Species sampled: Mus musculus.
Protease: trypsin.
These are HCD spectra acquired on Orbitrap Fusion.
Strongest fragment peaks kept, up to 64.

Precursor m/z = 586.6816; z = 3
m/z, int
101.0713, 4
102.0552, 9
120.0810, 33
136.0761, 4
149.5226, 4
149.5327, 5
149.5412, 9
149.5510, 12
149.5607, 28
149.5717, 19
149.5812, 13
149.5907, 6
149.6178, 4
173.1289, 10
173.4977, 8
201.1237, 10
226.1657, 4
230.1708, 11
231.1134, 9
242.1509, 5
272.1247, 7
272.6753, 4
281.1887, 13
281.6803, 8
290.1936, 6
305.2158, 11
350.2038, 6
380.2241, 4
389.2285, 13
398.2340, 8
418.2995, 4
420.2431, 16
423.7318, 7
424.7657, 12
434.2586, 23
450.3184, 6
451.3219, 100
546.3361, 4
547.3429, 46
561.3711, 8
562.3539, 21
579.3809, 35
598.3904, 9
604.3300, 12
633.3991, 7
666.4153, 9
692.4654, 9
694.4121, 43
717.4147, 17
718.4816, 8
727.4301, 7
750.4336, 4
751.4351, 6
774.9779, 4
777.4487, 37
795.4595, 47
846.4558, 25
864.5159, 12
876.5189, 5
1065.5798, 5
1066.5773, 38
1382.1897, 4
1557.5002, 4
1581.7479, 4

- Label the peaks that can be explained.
  451.3219 y1+ +K[+304.2071]
226.1657 y1++
579.3809 y2+ +Q
290.1936 y2++
692.4654 y3+ +L
864.5159 y5+ +GD
434.2586 b1+ +[+304.2071]-E
547.3429 b2+ +L
694.4121 b3+ +F
795.4595 b4+ +T
1066.5773 b7+ +VGD
561.3711 y2-H2O+
562.3539 y2-NH3+
281.6803 y2-NH3++
777.4487 b4-H2O+
876.5189 b5-H2O+
666.4153 a3+
173.1289 internal-TV-CO
201.1237 internal-TV
242.1509 internal-LQ
272.1247 internal-VGD
101.0713 imm. Q
102.0552 imm. E
120.0810 imm. F
305.2158 cleaved tag

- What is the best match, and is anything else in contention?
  {"[+304.2071]-ELFTVGDLQK[+304.2071]": "high"}